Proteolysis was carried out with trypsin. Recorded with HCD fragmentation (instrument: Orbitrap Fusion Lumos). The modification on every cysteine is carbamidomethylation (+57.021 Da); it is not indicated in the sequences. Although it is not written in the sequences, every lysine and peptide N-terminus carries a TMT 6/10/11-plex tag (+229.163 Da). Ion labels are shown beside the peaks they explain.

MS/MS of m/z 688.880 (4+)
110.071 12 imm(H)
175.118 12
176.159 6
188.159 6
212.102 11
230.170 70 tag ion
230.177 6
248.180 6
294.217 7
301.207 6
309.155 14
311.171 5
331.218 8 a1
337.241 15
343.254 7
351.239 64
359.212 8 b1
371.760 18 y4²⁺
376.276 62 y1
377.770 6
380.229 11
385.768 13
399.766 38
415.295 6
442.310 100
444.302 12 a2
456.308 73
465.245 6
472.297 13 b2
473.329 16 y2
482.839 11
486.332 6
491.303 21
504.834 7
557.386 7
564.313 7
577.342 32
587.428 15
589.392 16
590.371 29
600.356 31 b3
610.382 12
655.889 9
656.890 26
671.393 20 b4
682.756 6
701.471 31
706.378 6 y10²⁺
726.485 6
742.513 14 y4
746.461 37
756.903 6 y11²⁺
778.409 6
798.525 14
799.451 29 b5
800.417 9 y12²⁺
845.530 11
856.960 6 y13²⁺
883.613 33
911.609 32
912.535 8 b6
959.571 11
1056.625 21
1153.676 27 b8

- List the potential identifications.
  ELQAQLQLSTSSHQDDLRPK (confidence 99%)
Likely also present: KNPLPPNVGVVDK, 3+, precursor 688.76. Ions: y2 at 491.303 | y3 at 590.371 | b2 at 701.471 | y5 at 746.461 | b3 at 798.525 | y6 at 845.530 | b4 at 911.609 | y7 at 959.571 | y8 at 1056.625